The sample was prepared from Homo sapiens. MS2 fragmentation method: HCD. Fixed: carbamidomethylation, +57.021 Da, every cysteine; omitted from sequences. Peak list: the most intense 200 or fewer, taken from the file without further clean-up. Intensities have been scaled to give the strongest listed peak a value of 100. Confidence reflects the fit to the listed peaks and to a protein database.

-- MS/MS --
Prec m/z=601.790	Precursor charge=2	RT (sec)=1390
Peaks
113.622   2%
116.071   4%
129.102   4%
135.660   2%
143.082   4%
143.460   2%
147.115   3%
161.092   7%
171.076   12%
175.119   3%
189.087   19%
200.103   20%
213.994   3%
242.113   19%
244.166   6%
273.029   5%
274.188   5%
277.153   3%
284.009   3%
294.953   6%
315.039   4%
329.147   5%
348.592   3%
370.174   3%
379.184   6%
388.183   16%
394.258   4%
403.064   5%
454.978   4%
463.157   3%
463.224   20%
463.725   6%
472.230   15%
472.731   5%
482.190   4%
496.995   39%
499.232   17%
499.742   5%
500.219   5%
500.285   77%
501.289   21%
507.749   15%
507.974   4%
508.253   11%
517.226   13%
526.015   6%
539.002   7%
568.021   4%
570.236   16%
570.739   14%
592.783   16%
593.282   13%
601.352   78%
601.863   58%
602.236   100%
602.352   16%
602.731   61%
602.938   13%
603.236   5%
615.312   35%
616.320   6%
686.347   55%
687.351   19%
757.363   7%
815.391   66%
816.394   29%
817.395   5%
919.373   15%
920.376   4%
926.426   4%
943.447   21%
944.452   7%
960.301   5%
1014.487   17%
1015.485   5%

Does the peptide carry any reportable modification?
No.

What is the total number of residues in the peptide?
11 residues long.

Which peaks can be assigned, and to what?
{"175.12": "y_1+ +R", "274.19": "y_2+ +V", "500.29": "y_4+ +PE", "615.31": "y_5+ +D", "686.35": "y_6+ +A", "815.39": "y_7+ +E", "943.45": "y_8+ +Q", "472.23": "y_8++", "1014.49": "y_9+ +A", "507.75": "y_9++", "189.09": "b_2+ +ST", "388.18": "b_4+ +AQ", "517.23": "b_5+ +E", "926.43": "y_8-NH3+", "463.22": "y_8-H2O++", "499.23": "y_9-NH3++", "171.08": "b_2-H2O+", "242.11": "b_3-H2O+", "370.17": "b_4-H2O+", "161.09": "a_2+", "592.78": "p-H2O++", "200.10": "int(AQ)", "329.15": "int(AQE)", "463.73": "y_8-H2O++ M+1", "472.73": "y_8++ M+1", "501.29": "y_4+ M+1", "508.25": "y_9++ M+1", "593.28": "p-H2O++ M+1", "616.32": "y_5+ M+1", "687.35": "y_6+ M+1", "816.39": "y_7+ M+1", "817.40": "y_7+ M+2", "944.45": "y_8+ M+1", "1015.49": "y_9+ M+1"}

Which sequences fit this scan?
#1 STAQEADPEVR (probable)

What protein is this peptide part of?
Importin-4 (IPO4, Q8TEX9), residues 906 to 916.

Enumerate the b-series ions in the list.
b2, b4 and b5.